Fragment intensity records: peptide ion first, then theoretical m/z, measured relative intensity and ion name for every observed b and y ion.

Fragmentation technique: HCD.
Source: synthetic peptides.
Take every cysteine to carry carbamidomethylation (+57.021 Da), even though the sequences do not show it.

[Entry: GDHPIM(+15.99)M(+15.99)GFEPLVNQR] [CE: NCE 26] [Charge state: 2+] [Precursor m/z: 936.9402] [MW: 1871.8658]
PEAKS
1. 175.119;9 = y1
2. 310.115;100 = b3
3. 417.220;32 = y3
4. 516.289;10 = y4
5. 520.251;24 = b5
6. 667.287;11 = b6
7. 726.426;85 = y6
8. 782.387;82 = y13++
9. 850.916;31 = y14++
10. 1059.558;34 = y9
11. 1147.455;30 = b10
12. 1206.594;11 = y10
13. 1353.629;10 = y11
14. 1563.766;33 = y13
END

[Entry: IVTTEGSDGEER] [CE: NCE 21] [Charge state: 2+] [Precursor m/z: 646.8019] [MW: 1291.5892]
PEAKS
1. 213.160;67 = b2
2. 314.207;19 = b3
3. 415.255;12 = b4
4. 540.726;67 = y10++
5. 692.285;13 = y6
6. 749.306;56 = y7
7. 878.349;25 = y8
8. 979.396;27 = y9
9. 1080.444;100 = y10
END

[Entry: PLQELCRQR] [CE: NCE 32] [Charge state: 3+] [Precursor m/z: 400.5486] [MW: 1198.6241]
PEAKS
1. 175.119;14 = y1
2. 211.144;5 = b2
3. 230.143;1 = y3++
4. 303.178;6 = y2
5. 310.158;2 = y4++
6. 339.203;2 = b3
7. 366.700;14 = y5++
8. 431.222;11 = y6++
9. 459.279;1 = y3
10. 468.245;1 = b4
11. 495.251;58 = y7++
12. 551.793;100 = y8++
13. 619.309;1 = y4
14. 732.393;1 = y5
15. 861.436;1 = y6
16. 989.495;1 = y7
END

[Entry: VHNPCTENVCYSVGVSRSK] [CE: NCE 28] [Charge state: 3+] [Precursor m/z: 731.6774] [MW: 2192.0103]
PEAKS
1. 147.113;1 = y1
2. 237.135;73 = b2
3. 317.188;1 = y6++
4. 351.178;41 = b3
5. 366.722;2 = y7++
6. 410.238;5 = y8++
7. 476.701;6 = b8++
8. 477.278;9 = y4
9. 491.769;6 = y9++
10. 526.235;10 = b9++
11. 571.785;8 = y10++
12. 576.346;4 = y5
13. 606.250;4 = b10++
14. 608.261;3 = b5
15. 633.368;41 = y6
16. 678.340;2 = y12++
17. 793.386;1 = y14++
18. 819.468;24 = y8
19. 838.351;5 = b7
20. 873.401;4 = y15++
21. 921.927;100 = y16++
22. 952.394;13 = b8
23. 978.949;77 = y17++
24. 980.444;4 = b17++
25. 982.532;15 = y9
26. 1051.463;12 = b9
27. 1142.562;13 = y10
28. 1211.493;3 = b10
END

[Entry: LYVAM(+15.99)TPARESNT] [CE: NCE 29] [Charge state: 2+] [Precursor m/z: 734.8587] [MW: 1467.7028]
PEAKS
1. 120.066;2 = y1
2. 234.108;4 = y2
3. 277.155;100 = b2
4. 321.140;1 = y3
5. 339.164;1 = y6++
6. 376.223;28 = b3
7. 387.691;1 = y7++
8. 438.215;1 = y8++
9. 447.260;9 = b4
10. 450.183;1 = y4
11. 511.732;2 = y9++
12. 547.251;2 = y10++
13. 574.792;2 = b10++
14. 594.296;4 = b5
15. 596.785;4 = y11++
16. 606.284;5 = y5
17. 618.308;1 = b11++
18. 675.330;2 = b12++
19. 677.321;6 = y6
20. 678.317;3 = y12++
21. 695.343;4 = b6
22. 774.374;60 = y7
23. 792.396;1 = b7
24. 863.433;1 = b8
25. 875.422;33 = y8
26. 1019.534;2 = b9
27. 1022.457;24 = y9
28. 1093.494;46 = y10
29. 1148.577;2 = b10
30. 1192.563;21 = y11
31. 1235.609;3 = b11
32. 1349.652;1 = b12
33. 1355.626;1 = y12
END

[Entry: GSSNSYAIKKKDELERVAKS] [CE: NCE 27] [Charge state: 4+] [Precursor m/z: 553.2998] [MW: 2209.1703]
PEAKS
1. 106.050;4 = y1
2. 145.061;21 = b2
3. 232.093;1 = b3
4. 234.145;1 = y2
5. 280.679;1 = y5++
6. 305.182;1 = y3
7. 346.136;1 = b4
8. 392.219;1 = y10+++
9. 401.743;2 = y7++
10. 433.168;1 = b5
11. 434.917;2 = y11+++
12. 466.264;4 = y8++
13. 477.616;3 = y12+++
14. 515.310;2 = y13+++
15. 523.777;2 = y9++
16. 560.352;1 = y5
17. 582.822;1 = b11++
18. 587.825;4 = y10++
19. 593.344;19 = y15+++
20. 622.355;36 = y16+++
21. 640.336;1 = b12++
22. 651.872;4 = y11++
23. 660.369;46 = y17+++
24. 689.380;100 = y18+++
25. 689.394;100 = y6
26. 702.383;4 = b19+++
27. 715.920;3 = y12++
28. 718.390;2 = y19+++
29. 772.462;2 = y13++
30. 802.478;1 = y7
31. 807.981;3 = y14++
32. 889.512;2 = y15++
33. 931.521;1 = y8
34. 933.028;2 = y16++
35. 1046.548;1 = y9
END

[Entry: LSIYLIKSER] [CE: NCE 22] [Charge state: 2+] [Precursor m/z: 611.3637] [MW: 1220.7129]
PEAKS
1. 175.119;23 = y1
2. 201.123;21 = b2
3. 304.162;8 = y2
4. 314.207;18 = b3
5. 373.232;3 = y6++
6. 391.194;61 = y3
7. 454.764;64 = y7++
8. 477.271;28 = b4
9. 511.306;100 = y8++
10. 519.289;63 = y4
11. 554.822;67 = y9++
12. 590.355;34 = b5
13. 632.373;94 = y5
14. 703.439;20 = b6
15. 745.457;62 = y6
16. 831.534;7 = b7
17. 908.520;59 = y7
18. 918.566;5 = b8
19. 1021.604;16 = y8
20. 1047.609;10 = b9
21. 1108.636;5 = y9
END